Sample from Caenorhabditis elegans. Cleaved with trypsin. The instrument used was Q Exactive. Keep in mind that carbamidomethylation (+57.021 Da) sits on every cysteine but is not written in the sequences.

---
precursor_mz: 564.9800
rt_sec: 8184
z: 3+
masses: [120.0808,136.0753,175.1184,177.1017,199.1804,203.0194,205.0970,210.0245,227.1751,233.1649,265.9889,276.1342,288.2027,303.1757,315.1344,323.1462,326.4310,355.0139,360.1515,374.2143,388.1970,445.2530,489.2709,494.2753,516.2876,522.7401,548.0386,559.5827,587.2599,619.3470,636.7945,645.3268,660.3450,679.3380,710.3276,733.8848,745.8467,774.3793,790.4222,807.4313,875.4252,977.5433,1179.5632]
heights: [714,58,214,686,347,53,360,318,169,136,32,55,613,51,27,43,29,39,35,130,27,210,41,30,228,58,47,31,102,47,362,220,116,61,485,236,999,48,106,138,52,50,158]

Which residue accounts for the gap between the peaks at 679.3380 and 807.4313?
That is a gap of 128.0933, so it matches lysine (K) (residue mass 128.0950).

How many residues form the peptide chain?
A total of 14 residues.

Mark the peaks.
120.0808: imm F | 288.2027: y2 | 199.1804: a2 | 733.8848: y12++ | 175.1184: y1 | 227.1751: b2 | 807.4313: y6 | 660.3450: y11++ | 790.4222: y13++ | 679.3380: y5 | 977.5433: y8 | 489.2709: y8++

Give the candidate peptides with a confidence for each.
LLFLDNGIKFEDIR
Probability correct: 99%